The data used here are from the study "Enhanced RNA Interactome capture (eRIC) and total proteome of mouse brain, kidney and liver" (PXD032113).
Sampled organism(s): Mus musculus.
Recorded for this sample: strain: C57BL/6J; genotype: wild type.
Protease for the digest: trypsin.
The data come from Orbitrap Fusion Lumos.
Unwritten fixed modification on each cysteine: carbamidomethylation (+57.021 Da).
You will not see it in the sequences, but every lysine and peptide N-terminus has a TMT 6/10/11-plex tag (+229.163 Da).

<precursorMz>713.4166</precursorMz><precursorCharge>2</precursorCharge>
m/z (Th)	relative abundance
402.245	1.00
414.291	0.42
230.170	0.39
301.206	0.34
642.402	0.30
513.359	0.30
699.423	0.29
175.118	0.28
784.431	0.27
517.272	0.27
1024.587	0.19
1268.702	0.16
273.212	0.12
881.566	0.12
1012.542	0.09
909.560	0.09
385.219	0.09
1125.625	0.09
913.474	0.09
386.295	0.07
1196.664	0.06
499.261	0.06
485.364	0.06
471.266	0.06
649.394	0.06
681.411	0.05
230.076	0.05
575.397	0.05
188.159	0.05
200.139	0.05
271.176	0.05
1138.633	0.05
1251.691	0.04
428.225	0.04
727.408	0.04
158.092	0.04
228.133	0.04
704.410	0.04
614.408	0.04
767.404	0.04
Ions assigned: y1 175.118 | y3 402.245 | y4 517.272 | y6 727.408 | y7 784.431 | y8 913.474 | y9 1012.542 | y10 1125.625 | b1 301.206 | b2 414.291 | b3 513.359 | b4 642.402 | b5 699.423 | b7 909.560 | b8 1024.587 | b9 1138.633 | y1-17 158.092 | y2-17 271.176 | y3-17 385.219 | y4-18 499.261 | y7-17 767.404 | b5-18 681.411 | a1 273.212 | a2 386.295 | a3 485.364 | a4 614.408 | a7 881.566 | p-18^2 704.410 | internal NL-28 200.139 | internal NL 228.133 | internal N[Deamidated]N 230.076 | tag ion 230.170
Likeliest peptide: ALVEGPLN[Deamidated]NLR - 99%
Modified residues: deamidation on N8; Chemical formula: C60[13C]4H109N16[15N]O19; Bonds covered: 9 of 10; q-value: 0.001; Organism: Mus musculus; Residues the ladder does not order: P6-L7